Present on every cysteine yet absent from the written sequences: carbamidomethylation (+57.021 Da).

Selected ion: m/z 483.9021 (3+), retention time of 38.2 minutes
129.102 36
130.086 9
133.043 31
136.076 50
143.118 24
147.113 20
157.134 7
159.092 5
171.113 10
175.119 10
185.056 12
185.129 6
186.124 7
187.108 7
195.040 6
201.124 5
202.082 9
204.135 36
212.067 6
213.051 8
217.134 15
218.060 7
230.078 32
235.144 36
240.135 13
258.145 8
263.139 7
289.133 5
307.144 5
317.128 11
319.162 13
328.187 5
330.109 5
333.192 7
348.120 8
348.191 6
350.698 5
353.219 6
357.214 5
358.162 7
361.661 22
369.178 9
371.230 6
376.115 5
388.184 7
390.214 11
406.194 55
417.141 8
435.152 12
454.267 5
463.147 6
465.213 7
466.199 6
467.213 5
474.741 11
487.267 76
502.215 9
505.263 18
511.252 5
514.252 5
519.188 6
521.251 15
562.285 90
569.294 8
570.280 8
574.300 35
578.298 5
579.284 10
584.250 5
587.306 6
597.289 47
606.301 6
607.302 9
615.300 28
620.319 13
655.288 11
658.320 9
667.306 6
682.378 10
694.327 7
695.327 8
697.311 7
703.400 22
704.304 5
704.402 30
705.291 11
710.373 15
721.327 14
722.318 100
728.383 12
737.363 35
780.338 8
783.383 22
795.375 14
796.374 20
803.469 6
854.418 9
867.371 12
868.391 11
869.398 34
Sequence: EKEDLLCGVSDGK
Chance of being right: 0.99
Modified residues: only the fixed ones
Chemical formula: C59H100N16O24S
Calculated mass: 1448.6817 Da
Error: +1.9 ppm
Intensity explained: 42%
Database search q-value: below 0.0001
Neutral mass: 1448.684 Da
Interpreted peaks: 147.113: y1, 204.135: y2, 319.162: y3, 406.194: y4, 505.263: y5, 562.285: y6, 722.318: y7, 361.661: y7 2+, 474.741: y9 2+, 258.145: b2, 502.215: b4, 615.300: b5, 728.383: b6, 129.102: y1-H2O, 130.086: y1-NH3, 186.124: y2-H2O, 187.108: y2-NH3, 388.184: y4-H2O, 704.304: y7-H2O, 705.291: y7-NH3, 240.135: b2-H2O, 369.178: b3-H2O, 597.289: b5-H2O, 710.373: b6-H2O, 587.306: a5, 317.128: internal CGV, 358.162: internal EDL, 133.043: C(cam) immonium
Probable co-eluting peptide: HIM[Oxidation]GQNVADYMR (3+), giving 175.119: y1, 584.250: y4, 655.288: y5, 697.311: b6, 796.374: b7

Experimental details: Organism(s): Cricetulus griseus. Sample details: strain: CHO-K1GS (non-antibody producing); material: cell pellet; medium: CD FortiCHO with 4 mM L-glutamine; treatment: cycloheximide before harvest; dose: 100 µg/ml for 5 min; time: 96 h (exponential phase). The digesting enzyme was trypsin. Instrument used: Orbitrap Eclipse. Fragmentation used: HCD.